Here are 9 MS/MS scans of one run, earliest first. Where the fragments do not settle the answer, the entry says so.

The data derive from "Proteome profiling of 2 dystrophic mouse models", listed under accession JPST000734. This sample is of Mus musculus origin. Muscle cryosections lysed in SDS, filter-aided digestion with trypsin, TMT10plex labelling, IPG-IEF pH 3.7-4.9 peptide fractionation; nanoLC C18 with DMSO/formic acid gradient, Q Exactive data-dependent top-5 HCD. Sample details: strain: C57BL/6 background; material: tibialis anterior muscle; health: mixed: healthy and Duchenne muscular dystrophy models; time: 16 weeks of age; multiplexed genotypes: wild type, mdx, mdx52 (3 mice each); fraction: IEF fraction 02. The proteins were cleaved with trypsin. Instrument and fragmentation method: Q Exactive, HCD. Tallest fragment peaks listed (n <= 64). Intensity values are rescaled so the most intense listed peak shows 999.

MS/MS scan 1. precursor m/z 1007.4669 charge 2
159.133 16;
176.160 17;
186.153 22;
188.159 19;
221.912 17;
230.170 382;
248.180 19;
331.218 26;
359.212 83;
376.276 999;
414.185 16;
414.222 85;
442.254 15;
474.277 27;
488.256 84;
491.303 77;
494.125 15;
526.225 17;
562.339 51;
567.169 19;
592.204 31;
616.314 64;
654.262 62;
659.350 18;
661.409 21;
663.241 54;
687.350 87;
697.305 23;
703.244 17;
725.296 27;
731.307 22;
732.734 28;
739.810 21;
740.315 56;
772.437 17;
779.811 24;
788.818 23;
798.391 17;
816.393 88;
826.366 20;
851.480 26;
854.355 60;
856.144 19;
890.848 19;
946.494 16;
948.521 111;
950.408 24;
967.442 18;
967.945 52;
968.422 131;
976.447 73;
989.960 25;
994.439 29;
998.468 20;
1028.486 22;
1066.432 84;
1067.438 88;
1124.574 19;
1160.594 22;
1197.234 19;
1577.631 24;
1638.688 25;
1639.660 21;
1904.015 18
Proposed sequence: [+229.1629]-EEQAEPDGTEVADK[+229.1629] and a calcium ion in place of two protons (+37.947 Da), position not fixed by the fragments
Probability correct: 90%
Peak identities:
159.133 16 ?;
176.160 17 ?;
186.153 22 ?;
188.159 19 ?;
221.912 17 ?;
230.170 382 whole tag;
248.180 19 ?;
331.218 26 a1;
359.212 83 b1;
376.276 999 y1;
414.185 16 ?;
414.222 85 ?;
442.254 15 ?;
474.277 27 y2-NH3;
488.256 84 b2;
491.303 77 y2;
494.125 15 ?;
526.225 17 ?;
562.339 51 y3;
567.169 19 ?;
592.204 31 ?;
616.314 64 b3;
654.262 62 ?;
659.350 18 ?;
661.409 21 y4;
663.241 54 ?;
687.350 87 b4;
697.305 23 ?;
703.244 17 ?;
725.296 27 ?;
731.307 22 ?;
732.734 28 ?;
739.810 21 ?;
740.315 56 ?;
772.437 17 y5-H2O;
779.811 24 ?;
788.818 23 ?;
798.391 17 ?;
816.393 88 ?;
826.366 20 ?;
851.480 26 ?;
854.355 60 ?;
856.144 19 ?;
890.848 19 ?;
946.494 16 ?;
948.521 111 y7;
950.408 24 ?;
967.442 18 ?;
967.945 52 ?;
968.422 131 ?;
976.447 73 ?;
989.960 25 ?;
994.439 29 ?;
998.468 20 p-H2O(2+);
1028.486 22 ?;
1066.432 84 ?;
1067.438 88 ?;
1124.574 19 ?;
1160.594 22 y9;
1197.234 19 ?;
1577.631 24 ?;
1638.688 25 ?;
1639.660 21 ?;
1904.015 18 ?

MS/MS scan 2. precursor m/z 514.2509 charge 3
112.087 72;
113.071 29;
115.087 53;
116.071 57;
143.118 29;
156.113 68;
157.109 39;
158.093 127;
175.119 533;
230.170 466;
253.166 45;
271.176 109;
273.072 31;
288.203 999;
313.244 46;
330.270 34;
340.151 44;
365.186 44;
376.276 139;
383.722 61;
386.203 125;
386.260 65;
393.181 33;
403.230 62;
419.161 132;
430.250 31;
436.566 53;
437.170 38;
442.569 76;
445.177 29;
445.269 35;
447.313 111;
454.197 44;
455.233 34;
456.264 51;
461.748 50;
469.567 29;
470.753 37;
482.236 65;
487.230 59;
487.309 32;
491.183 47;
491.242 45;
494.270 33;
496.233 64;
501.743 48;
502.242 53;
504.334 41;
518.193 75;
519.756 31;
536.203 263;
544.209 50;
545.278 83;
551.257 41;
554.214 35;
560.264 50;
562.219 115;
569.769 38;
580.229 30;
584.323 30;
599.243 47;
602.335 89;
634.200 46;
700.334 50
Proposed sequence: unknown

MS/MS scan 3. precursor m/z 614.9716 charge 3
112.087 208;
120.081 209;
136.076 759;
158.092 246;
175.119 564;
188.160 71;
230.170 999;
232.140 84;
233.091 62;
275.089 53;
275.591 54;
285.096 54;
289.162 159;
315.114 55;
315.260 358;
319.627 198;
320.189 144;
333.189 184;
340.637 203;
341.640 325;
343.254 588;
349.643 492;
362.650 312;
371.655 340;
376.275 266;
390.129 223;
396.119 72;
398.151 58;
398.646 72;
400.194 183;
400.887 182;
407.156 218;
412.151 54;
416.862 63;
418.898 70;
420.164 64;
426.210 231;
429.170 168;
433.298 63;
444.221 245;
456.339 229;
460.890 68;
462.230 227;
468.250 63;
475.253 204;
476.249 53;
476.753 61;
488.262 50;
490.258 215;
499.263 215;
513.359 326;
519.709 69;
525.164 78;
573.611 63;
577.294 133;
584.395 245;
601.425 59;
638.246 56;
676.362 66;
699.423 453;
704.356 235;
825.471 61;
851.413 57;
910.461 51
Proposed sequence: [+229.1629]-ILGADTSVDLEETGR + a calcium ion in place of two protons (+37.947 Da) (site open)
Probability correct: 90%
Peak identities:
112.087 208 immonium R-NH3;
120.081 209 ?;
136.076 759 ?;
158.092 246 y1-NH3;
175.119 564 y1;
188.160 71 ?;
230.170 999 whole tag;
232.140 84 y2;
233.091 62 ?;
275.089 53 ?;
275.591 54 ?;
285.096 54 ?;
289.162 159 ?;
315.114 55 y5(2+);
315.260 358 a1;
319.627 198 ?;
320.189 144 ?;
333.189 184 y3;
340.637 203 ?;
341.640 325 ?;
343.254 588 b1;
349.643 492 ?;
362.650 312 y6-H2O(2+);
371.655 340 y6(2+);
376.275 266 ?;
390.129 223 ?;
396.119 72 ?;
398.151 58 ?;
398.646 72 ?;
400.194 183 ?;
400.887 182 ?;
407.156 218 ?;
412.151 54 ?;
416.862 63 ?;
418.898 70 ?;
420.164 64 y7-H2O(2+);
426.210 231 ?;
429.170 168 y7(2+);
433.298 63 ?;
444.221 245 y4-H2O;
456.339 229 b2;
460.890 68 ?;
462.230 227 y4;
468.250 63 ?;
475.253 204 ?;
476.249 53 ?;
476.753 61 ?;
488.262 50 ?;
490.258 215 ?;
499.263 215 ?;
513.359 326 b3;
519.709 69 ?;
525.164 78 ?;
573.611 63 ?;
577.294 133 ?;
584.395 245 b4;
601.425 59 ?;
638.246 56 ?;
676.362 66 ?;
699.423 453 b5;
704.356 235 ?;
825.471 61 ?;
851.413 57 ?;
910.461 51 ?

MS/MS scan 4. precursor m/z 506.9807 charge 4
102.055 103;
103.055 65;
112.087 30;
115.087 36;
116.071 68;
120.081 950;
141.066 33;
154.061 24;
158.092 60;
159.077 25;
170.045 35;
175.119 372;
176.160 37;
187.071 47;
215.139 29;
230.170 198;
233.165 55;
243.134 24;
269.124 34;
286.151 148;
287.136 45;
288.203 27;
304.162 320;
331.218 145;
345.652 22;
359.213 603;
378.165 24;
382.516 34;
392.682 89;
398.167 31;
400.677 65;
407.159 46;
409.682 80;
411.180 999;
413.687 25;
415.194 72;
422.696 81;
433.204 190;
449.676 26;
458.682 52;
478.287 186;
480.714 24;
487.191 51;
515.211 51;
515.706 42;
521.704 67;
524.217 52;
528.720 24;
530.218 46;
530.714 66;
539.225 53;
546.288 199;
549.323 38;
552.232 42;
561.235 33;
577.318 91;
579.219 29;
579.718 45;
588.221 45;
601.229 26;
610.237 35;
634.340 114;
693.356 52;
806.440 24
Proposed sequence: [+229.1629]-EFAGEDTSDLFLEER with a calcium ion in place of two protons (+37.947 Da); the site is not settled
Probability correct: 90%
Peak identities:
102.055 103 immonium E;
103.055 65 ?;
112.087 30 immonium R-NH3;
115.087 36 ?;
116.071 68 ?;
120.081 950 immonium F;
141.066 33 ?;
154.061 24 ?;
158.092 60 y1-NH3;
159.077 25 internal-GE-CO;
170.045 35 ?;
175.119 372 y1;
176.160 37 ?;
187.071 47 internal-GE;
215.139 29 internal-LE-CO;
230.170 198 whole tag;
233.165 55 ?;
243.134 24 internal-LE;
269.124 34 ?;
286.151 148 y2-H2O;
287.136 45 y2-NH3;
288.203 27 ?;
304.162 320 y2;
331.218 145 a1;
345.652 22 ?;
359.213 603 b1;
378.165 24 ?;
382.516 34 ?;
392.682 89 ?;
398.167 31 ?;
400.677 65 ?;
407.159 46 ?;
409.682 80 ?;
411.180 999 ?;
413.687 25 ?;
415.194 72 y3-H2O;
422.696 81 ?;
433.204 190 y3;
449.676 26 ?;
458.682 52 ?;
478.287 186 a2;
480.714 24 ?;
487.191 51 ?;
515.211 51 y8-NH3(2+);
515.706 42 ?;
521.704 67 ?;
524.217 52 ?;
528.720 24 ?;
530.218 46 ?;
530.714 66 ?;
539.225 53 ?;
546.288 199 y4;
549.323 38 a3;
552.232 42 ?;
561.235 33 ?;
577.318 91 b3;
579.219 29 ?;
579.718 45 ?;
588.221 45 ?;
601.229 26 ?;
610.237 35 ?;
634.340 114 b4;
693.356 52 y5;
806.440 24 y6

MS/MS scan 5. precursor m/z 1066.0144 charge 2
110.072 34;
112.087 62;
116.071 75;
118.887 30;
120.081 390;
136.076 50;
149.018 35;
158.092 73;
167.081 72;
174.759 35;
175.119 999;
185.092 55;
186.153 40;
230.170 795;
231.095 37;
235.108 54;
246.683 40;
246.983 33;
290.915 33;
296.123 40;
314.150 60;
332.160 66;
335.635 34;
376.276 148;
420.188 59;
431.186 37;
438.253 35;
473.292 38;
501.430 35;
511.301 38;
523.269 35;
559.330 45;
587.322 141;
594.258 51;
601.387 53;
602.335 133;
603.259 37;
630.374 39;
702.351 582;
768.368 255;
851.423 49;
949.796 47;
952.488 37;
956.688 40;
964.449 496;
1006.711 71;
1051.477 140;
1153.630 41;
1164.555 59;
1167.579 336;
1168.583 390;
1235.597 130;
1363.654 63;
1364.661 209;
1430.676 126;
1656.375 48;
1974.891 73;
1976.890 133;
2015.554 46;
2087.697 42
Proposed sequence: [+229.1629]-EK[+100.0160]DFDSLAQPSFFDR
Probability correct: 90%
Peak identities:
110.072 34 ?;
112.087 62 immonium R-NH3;
116.071 75 ?;
118.887 30 ?;
120.081 390 immonium F;
136.076 50 ?;
149.018 35 ?;
158.092 73 y1-NH3;
167.081 72 internal-PS-H2O;
174.759 35 ?;
175.119 999 y1;
185.092 55 internal-PS;
186.153 40 ?;
230.170 795 whole tag;
231.095 37 ?;
235.108 54 internal-SF;
246.683 40 ?;
246.983 33 ?;
290.915 33 ?;
296.123 40 ?;
314.150 60 internal-PSF-H2O;
332.160 66 internal-PSF;
335.635 34 ?;
376.276 148 ?;
420.188 59 y3-NH3;
431.186 37 ?;
438.253 35 ?;
473.292 38 ?;
501.430 35 ?;
511.301 38 ?;
523.269 35 ?;
559.330 45 a2;
587.322 141 b2;
594.258 51 internal-PSFFD;
601.387 53 ?;
602.335 133 ?;
603.259 37 ?;
630.374 39 ?;
702.351 582 b3;
768.368 255 y6;
851.423 49 ?;
949.796 47 ?;
952.488 37 ?;
956.688 40 ?;
964.449 496 b5;
1006.711 71 ?;
1051.477 140 b6;
1153.630 41 ?;
1164.555 59 b7;
1167.579 336 y10;
1168.583 390 y10 isotope;
1235.597 130 b8;
1363.654 63 b9;
1364.661 209 ?;
1430.676 126 ?;
1656.375 48 ?;
1974.891 73 ?;
1976.890 133 ?;
2015.554 46 ?;
2087.697 42 ?

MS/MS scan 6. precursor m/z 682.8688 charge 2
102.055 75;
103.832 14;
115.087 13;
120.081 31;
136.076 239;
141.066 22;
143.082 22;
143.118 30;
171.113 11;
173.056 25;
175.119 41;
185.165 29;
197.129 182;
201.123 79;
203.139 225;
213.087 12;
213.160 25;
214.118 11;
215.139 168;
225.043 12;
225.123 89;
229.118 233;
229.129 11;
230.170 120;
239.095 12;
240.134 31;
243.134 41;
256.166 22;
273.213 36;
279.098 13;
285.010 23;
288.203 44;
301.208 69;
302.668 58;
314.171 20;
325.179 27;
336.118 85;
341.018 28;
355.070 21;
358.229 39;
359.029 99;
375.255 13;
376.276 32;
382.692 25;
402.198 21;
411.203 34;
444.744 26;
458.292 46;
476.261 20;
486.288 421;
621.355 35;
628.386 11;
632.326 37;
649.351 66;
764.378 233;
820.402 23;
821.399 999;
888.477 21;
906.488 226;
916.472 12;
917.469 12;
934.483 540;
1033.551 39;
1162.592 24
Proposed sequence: [+229.1629]-AGQYDGLVELA
Probability correct: 99%
Peak identities:
102.055 75 immonium E;
103.832 14 ?;
115.087 13 ?;
120.081 31 ?;
136.076 239 immonium Y;
141.066 22 ?;
143.082 22 ?;
143.118 30 internal-GL-CO;
171.113 11 internal-GL;
173.056 25 internal-DG;
175.119 41 ?;
185.165 29 internal-LV-CO;
197.129 182 ?;
201.123 79 internal-VE-CO;
203.139 225 y2;
213.087 12 ?;
213.160 25 internal-LV;
214.118 11 ?;
215.139 168 internal-EL-CO;
225.043 12 ?;
225.123 89 internal-EL-H2O;
229.118 233 internal-VE;
229.129 11 ?;
230.170 120 whole tag;
239.095 12 ?;
240.134 31 ?;
243.134 41 internal-EL;
256.166 22 ?;
273.213 36 a1;
279.098 13 internal-YD;
285.010 23 ?;
288.203 44 ?;
301.208 69 b1;
302.668 58 ?;
314.171 20 y3-H2O;
325.179 27 ?;
336.118 85 internal-YDG;
341.018 28 ?;
355.070 21 ?;
358.229 39 b2;
359.029 99 ?;
375.255 13 ?;
376.276 32 ?;
382.692 25 ?;
402.198 21 ?;
411.203 34 ?;
444.744 26 ?;
458.292 46 a3;
476.261 20 ?;
486.288 421 b3;
621.355 35 a4;
628.386 11 ?;
632.326 37 b4-NH3;
649.351 66 b4;
764.378 233 b5;
820.402 23 ?;
821.399 999 b6;
888.477 21 ?;
906.488 226 a7;
916.472 12 b7-H2O;
917.469 12 b7-H2O isotope;
934.483 540 b7;
1033.551 39 b8;
1162.592 24 b9

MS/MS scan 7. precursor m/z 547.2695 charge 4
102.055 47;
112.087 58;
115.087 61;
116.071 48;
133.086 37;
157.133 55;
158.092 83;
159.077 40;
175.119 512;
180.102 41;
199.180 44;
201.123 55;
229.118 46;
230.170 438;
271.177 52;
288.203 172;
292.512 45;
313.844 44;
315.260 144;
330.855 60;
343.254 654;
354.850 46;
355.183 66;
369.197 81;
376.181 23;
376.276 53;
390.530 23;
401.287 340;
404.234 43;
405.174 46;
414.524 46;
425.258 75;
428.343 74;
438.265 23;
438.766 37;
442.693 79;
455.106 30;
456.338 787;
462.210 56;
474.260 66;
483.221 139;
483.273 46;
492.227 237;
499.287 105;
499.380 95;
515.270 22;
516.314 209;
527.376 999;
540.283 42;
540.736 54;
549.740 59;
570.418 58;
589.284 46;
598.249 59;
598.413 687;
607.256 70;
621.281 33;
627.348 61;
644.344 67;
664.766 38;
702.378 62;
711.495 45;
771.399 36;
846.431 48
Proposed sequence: [+229.1629]-LLAALM[+15.9949]DDDVGSGEDLLR + a calcium ion in place of two protons (+37.947 Da) (site open)
Probability correct: 90%
Peak identities:
102.055 47 immonium E;
112.087 58 immonium R-NH3;
115.087 61 ?;
116.071 48 ?;
133.086 37 ?;
157.133 55 ?;
158.092 83 y1-NH3;
159.077 40 ?;
175.119 512 y1;
180.102 41 ?;
199.180 44 ?;
201.123 55 internal-DL-CO;
229.118 46 internal-DL;
230.170 438 whole tag;
271.177 52 y2-NH3;
288.203 172 y2;
292.512 45 ?;
313.844 44 ?;
315.260 144 a1;
330.855 60 ?;
343.254 654 b1;
354.850 46 ?;
355.183 66 ?;
369.197 81 ?;
376.181 23 ?;
376.276 53 ?;
390.530 23 ?;
401.287 340 y3;
404.234 43 ?;
405.174 46 ?;
414.524 46 ?;
425.258 75 ?;
428.343 74 a2;
438.265 23 ?;
438.766 37 ?;
442.693 79 ?;
455.106 30 ?;
456.338 787 b2;
462.210 56 ?;
474.260 66 ?;
483.221 139 ?;
483.273 46 ?;
492.227 237 ?;
499.287 105 y4-NH3;
499.380 95 a3;
515.270 22 ?;
516.314 209 y4;
527.376 999 b3;
540.283 42 ?;
540.736 54 y10-H2O(2+);
549.740 59 y10(2+);
570.418 58 a4;
589.284 46 ?;
598.249 59 y11-H2O(2+);
598.413 687 b4;
607.256 70 y11(2+);
621.281 33 ?;
627.348 61 y5-H2O;
644.344 67 ?;
664.766 38 y12(2+);
702.378 62 y6;
711.495 45 b5;
771.399 36 y7-H2O;
846.431 48 y8

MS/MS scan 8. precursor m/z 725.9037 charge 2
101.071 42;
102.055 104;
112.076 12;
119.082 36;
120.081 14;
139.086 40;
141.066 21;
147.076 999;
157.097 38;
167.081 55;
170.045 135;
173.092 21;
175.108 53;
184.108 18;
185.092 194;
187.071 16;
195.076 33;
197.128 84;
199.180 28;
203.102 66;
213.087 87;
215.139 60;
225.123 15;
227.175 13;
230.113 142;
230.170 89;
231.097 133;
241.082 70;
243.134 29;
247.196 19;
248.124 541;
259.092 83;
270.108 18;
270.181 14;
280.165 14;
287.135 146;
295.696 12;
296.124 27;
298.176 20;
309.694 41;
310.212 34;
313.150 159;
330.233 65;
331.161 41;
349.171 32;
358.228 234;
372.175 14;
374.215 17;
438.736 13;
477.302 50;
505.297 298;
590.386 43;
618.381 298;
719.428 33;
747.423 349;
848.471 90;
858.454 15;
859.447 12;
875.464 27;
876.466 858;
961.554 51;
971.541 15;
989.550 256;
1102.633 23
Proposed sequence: [+229.1629]-QFLEELLTTQ
Probability correct: 99%
Peak identities:
101.071 42 immonium Q;
102.055 104 immonium E;
112.076 12 ?;
119.082 36 ?;
120.081 14 immonium F;
139.086 40 ?;
141.066 21 ?;
147.076 999 y1;
157.097 38 ?;
167.081 55 ?;
170.045 135 ?;
173.092 21 ?;
175.108 53 internal-TT-CO;
184.108 18 ?;
185.092 194 internal-TT-H2O;
187.071 16 ?;
195.076 33 ?;
197.128 84 internal-LT-H2O;
199.180 28 internal-LL-CO;
203.102 66 internal-TT;
213.087 87 ?;
215.139 60 internal-LT;
225.123 15 internal-LE-H2O;
227.175 13 internal-LL;
230.113 142 y2-H2O;
230.170 89 whole tag;
231.097 133 y2-NH3;
241.082 70 internal-EE-H2O;
243.134 29 internal-LE;
247.196 19 ?;
248.124 541 y2;
259.092 83 internal-EE;
270.108 18 ?;
270.181 14 ?;
280.165 14 ?;
287.135 146 ?;
295.696 12 ?;
296.124 27 ?;
298.176 20 ?;
309.694 41 ?;
310.212 34 ?;
313.150 159 ?;
330.233 65 a1;
331.161 41 y3-H2O;
349.171 32 y3;
358.228 234 b1;
372.175 14 internal-LEE;
374.215 17 ?;
438.736 13 ?;
477.302 50 a2;
505.297 298 b2;
590.386 43 a3;
618.381 298 b3;
719.428 33 a4;
747.423 349 b4;
848.471 90 a5;
858.454 15 b5-H2O;
859.447 12 b5-NH3;
875.464 27 ?;
876.466 858 b5;
961.554 51 a6;
971.541 15 b6-H2O;
989.550 256 b6;
1102.633 23 b7

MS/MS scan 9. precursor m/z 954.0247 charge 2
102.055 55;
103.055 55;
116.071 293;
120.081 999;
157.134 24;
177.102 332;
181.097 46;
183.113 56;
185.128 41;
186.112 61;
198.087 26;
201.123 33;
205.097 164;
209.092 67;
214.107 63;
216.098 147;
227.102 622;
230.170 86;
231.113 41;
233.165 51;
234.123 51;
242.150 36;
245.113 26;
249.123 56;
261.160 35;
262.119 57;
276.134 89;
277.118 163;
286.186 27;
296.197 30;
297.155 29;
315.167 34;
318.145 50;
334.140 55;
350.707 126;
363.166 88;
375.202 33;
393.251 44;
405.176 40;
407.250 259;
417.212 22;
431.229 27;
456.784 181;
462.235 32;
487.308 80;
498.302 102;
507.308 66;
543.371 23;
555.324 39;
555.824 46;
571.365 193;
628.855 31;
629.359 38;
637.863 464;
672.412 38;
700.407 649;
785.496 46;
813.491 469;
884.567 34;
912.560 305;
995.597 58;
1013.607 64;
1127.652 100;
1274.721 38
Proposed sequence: [+229.1629]-LK[+100.0160]EIVTNFLAGFEP
Probability correct: 90%
Peak identities:
102.055 55 immonium E;
103.055 55 ?;
116.071 293 y1;
120.081 999 immonium F;
157.134 24 internal-LA-CO;
177.102 332 internal-GF-CO;
181.097 46 ?;
183.113 56 internal-VT-H2O;
185.128 41 internal-LA;
186.112 61 ?;
198.087 26 internal-TN-H2O;
201.123 33 internal-VT;
205.097 164 internal-GF;
209.092 67 ?;
214.107 63 ?;
216.098 147 internal-TN;
227.102 622 y2-H2O;
230.170 86 whole tag;
231.113 41 ?;
233.165 51 internal-FL-CO;
234.123 51 internal-NF-CO;
242.150 36 internal-LAG;
245.113 26 y2;
249.123 56 internal-FE-CO;
261.160 35 internal-FL;
262.119 57 internal-NF;
276.134 89 internal-AGF;
277.118 163 internal-FE;
286.186 27 ?;
296.197 30 ?;
297.155 29 internal-VTN-H2O;
315.167 34 internal-VTN;
318.145 50 ?;
334.140 55 internal-GFE;
350.707 126 ?;
363.166 88 internal-TNF;
375.202 33 internal-NFL;
393.251 44 ?;
405.176 40 internal-AGFE;
407.250 259 ?;
417.212 22 ?;
431.229 27 ?;
456.784 181 ?;
462.235 32 internal-VTNF;
487.308 80 ?;
498.302 102 ?;
507.308 66 ?;
543.371 23 a2;
555.324 39 b7-H2O(2+);
555.824 46 b7-H2O(2+) isotope;
571.365 193 b2;
628.855 31 b8-H2O(2+);
629.359 38 b8-H2O(2+) isotope;
637.863 464 b8(2+);
672.412 38 a3;
700.407 649 b3;
785.496 46 a4;
813.491 469 b4;
884.567 34 a5;
912.560 305 b5;
995.597 58 b6-H2O;
1013.607 64 b6;
1127.652 100 b7;
1274.721 38 b8